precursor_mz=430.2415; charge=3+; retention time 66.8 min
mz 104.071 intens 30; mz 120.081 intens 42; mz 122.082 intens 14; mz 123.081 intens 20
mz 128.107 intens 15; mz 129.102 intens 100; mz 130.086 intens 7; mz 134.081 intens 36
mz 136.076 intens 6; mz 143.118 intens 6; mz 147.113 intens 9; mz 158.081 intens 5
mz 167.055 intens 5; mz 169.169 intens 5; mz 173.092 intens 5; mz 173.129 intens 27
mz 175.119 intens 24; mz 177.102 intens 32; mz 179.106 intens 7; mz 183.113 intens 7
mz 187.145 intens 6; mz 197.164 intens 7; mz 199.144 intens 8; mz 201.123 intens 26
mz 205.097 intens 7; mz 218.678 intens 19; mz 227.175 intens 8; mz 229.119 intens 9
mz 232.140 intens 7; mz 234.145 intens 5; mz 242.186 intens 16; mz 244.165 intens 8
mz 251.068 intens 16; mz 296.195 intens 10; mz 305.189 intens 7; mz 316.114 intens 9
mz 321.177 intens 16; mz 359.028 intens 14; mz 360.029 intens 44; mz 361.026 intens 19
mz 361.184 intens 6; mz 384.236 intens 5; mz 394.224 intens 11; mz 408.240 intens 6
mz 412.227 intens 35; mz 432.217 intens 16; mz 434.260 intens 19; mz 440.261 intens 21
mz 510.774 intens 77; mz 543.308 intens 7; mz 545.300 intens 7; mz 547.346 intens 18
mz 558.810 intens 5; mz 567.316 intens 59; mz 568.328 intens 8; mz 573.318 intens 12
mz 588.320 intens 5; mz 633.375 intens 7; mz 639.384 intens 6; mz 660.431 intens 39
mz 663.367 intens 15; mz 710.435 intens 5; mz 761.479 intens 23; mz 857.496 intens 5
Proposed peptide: KSSEFLK(+57.02)HAGK
Assignment confidence: 30%
Lower-ranked matches: IISEPVKYPDK 5%
Another sequence also explains some of the peaks.
Assignments (top candidate): 120.081: immonium F, 129.102: y1-H2O, 130.086: y1-NH3, 147.113: y1, 412.227: y4, 432.217: b4, 710.435: y6, 857.496: y7

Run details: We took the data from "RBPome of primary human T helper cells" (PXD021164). Sampled organism(s): Homo sapiens. Sample details: material: CD4+ T helper cells (TH0 culture); treatment: UV crosslinking; extract: oligo-dT RNA interactome capture eluate, RNase treated. The enzyme used for digestion was trypsin. These are HCD spectra acquired on Q Exactive HF.